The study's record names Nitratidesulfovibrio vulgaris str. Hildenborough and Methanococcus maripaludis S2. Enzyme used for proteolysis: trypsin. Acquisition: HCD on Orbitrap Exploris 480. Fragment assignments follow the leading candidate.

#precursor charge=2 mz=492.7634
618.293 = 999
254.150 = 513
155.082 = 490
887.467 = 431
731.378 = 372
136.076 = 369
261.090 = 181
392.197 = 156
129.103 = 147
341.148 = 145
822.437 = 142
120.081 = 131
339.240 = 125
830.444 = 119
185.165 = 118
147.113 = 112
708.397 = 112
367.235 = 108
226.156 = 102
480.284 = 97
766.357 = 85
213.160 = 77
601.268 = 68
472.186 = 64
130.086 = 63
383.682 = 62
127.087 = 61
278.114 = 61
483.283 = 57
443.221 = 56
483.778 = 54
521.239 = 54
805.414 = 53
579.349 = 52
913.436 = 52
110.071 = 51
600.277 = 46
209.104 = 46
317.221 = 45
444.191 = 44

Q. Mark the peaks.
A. {"147.113": "y1 +K", "392.197": "y3 +NM", "521.239": "y4 +E", "618.293": "y5 +P", "731.378": "y6 +L", "830.444": "y7 +V", "887.467": "y8 +G", "155.082": "b2 +PG", "254.150": "b3 +V", "367.235": "b4 +L", "129.103": "y1-H2O", "130.086": "y1-NH3", "600.277": "y5-H2O", "601.268": "y5-NH3", "127.087": "a2", "226.156": "a3", "339.240": "a4", "185.165": "internal VL-CO", "213.160": "internal VL", "341.148": "internal PEN", "472.186": "internal PENM"}

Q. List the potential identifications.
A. PGVLPENMK (prob. 99%)